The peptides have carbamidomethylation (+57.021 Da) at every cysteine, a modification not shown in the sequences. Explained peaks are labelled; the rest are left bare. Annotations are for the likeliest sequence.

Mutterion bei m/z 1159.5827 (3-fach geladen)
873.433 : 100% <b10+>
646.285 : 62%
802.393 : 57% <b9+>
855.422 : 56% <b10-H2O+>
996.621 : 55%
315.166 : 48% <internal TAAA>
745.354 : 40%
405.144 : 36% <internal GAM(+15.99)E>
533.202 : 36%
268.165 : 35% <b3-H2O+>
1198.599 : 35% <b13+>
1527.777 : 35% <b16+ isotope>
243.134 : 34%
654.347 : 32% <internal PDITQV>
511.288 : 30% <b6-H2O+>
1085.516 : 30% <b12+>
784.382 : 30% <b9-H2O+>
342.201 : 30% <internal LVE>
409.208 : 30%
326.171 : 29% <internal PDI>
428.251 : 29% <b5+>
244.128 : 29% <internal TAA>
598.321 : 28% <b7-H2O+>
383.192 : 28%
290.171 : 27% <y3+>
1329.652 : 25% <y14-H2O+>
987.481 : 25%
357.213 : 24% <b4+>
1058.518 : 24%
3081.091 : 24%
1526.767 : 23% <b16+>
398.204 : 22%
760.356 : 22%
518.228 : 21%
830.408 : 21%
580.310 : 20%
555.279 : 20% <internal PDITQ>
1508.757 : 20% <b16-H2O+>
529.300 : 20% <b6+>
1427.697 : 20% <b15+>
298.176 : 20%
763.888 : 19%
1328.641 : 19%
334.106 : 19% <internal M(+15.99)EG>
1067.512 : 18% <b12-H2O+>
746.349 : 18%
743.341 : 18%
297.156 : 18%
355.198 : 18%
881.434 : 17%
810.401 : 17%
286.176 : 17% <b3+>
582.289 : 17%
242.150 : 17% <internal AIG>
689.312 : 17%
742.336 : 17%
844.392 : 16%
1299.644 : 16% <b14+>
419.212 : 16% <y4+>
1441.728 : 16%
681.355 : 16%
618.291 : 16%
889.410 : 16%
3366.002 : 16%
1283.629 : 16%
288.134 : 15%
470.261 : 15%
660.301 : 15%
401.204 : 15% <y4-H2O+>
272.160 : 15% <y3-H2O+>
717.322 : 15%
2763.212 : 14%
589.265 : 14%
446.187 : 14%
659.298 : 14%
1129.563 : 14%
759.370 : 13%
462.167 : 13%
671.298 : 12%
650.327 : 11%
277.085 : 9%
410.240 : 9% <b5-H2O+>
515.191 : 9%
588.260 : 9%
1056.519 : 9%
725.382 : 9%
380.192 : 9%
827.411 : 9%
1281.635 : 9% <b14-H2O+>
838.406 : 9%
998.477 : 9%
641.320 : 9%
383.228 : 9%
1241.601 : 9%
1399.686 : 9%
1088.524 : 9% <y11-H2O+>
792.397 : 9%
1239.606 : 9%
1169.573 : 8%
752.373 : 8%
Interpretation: ITAAATSGEAPDITQVGSTWTAAIGAM(+15.99)EGALVELTG
Assignment confidence: moderate, 80%
Alternatives: ITAAATSGEAPDITQVGSTW(+15.99)TAAIGAMEGALVELTG - very weak, 10%
The doubt is over which residue is modified.
Taxon: Acetivibrio thermocellus
Measured neutral mass: 3475.726 Da

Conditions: Conditions of this sample: organism: SEM1b microbial consortium (Ruminiclostridium thermocellum, Coprothermobacter proteolyticus, Methanothermobacter thermautotrophicus and others); material: cells from culture; medium: spruce cellulose medium; time: 23 h. The proteins underwent trypsin digestion. Tandem mass spectra were obtained on Q Exactive by means of HCD fragmentation.